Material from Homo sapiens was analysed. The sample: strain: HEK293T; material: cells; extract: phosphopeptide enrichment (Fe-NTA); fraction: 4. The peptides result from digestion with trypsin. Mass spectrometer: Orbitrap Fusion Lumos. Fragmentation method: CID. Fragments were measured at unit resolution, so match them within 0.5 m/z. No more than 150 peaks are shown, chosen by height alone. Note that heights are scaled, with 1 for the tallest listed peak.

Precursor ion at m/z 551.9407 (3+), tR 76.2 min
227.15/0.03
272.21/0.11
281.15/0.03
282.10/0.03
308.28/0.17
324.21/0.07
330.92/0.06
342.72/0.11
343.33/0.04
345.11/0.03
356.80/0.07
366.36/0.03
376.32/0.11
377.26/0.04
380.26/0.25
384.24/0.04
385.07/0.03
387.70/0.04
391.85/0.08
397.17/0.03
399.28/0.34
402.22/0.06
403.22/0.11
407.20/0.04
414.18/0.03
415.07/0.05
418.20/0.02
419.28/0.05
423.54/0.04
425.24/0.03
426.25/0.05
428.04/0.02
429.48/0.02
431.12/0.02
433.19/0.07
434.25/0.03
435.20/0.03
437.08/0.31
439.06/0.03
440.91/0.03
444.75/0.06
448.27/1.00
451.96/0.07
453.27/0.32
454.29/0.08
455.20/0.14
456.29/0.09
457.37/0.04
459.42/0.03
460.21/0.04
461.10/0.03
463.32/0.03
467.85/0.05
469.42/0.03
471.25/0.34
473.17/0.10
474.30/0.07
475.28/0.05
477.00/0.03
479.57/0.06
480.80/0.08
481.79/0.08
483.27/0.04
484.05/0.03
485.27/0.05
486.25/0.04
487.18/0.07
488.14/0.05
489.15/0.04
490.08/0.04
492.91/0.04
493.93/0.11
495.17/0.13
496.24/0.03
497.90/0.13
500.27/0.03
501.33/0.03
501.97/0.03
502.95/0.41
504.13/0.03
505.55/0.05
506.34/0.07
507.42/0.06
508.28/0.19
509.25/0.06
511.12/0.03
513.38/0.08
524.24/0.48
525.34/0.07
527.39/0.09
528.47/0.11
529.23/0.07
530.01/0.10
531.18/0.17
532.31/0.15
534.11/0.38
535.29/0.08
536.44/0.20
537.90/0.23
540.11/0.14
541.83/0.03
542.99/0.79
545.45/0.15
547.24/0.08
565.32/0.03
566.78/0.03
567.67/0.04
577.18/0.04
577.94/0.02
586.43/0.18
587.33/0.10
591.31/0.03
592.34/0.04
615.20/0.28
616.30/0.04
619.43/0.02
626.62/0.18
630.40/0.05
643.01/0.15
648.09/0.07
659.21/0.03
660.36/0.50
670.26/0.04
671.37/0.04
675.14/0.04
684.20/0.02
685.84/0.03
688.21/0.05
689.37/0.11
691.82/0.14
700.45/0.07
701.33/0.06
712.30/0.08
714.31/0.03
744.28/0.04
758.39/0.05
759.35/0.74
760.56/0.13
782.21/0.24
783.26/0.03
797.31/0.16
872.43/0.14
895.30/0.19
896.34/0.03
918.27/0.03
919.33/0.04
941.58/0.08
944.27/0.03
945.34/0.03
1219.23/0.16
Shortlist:
#1 [TMT6plex]-STELVLS[Phospho]PDMPR [near certain]
Formula: C65[13C]4H118N16[15N]O25PS | Calculated monoisotopic mass: 1652.8048 Da | Precursor mass error: -2.7 ppm | Bond coverage: 8 of 11 | Protein: RB1-inducible coiled-coil protein 1 (RB1CC1, Q8TDY2) | Location: 237-248 | Taxon: Homo sapiens
Interpreted peaks: 448.27 = y7^2, 759.35 = b5, 660.36 = b4, 471.25 = b7-H3PO4^2, 399.28 = y7-H3PO4^2, 437.08 = b6^2, 615.20 = y5, 380.26 = b5^2, 782.21 = y6, 895.30 = y7, 308.28 = y5^2, 797.31 = y7-H3PO4, 643.01 = b10-H3PO4^2, 872.43 = b6, 691.82 = b10^2 or b11-H3PO4^2, 497.90 = y8^2, 342.72 = y6-H3PO4^2, 272.21 = y2, 403.22 = y3, 941.58 = b7-H3PO4, 547.24 = b3, 616.30 = y5 13C, 783.26 = y6 13C, 418.20 = b2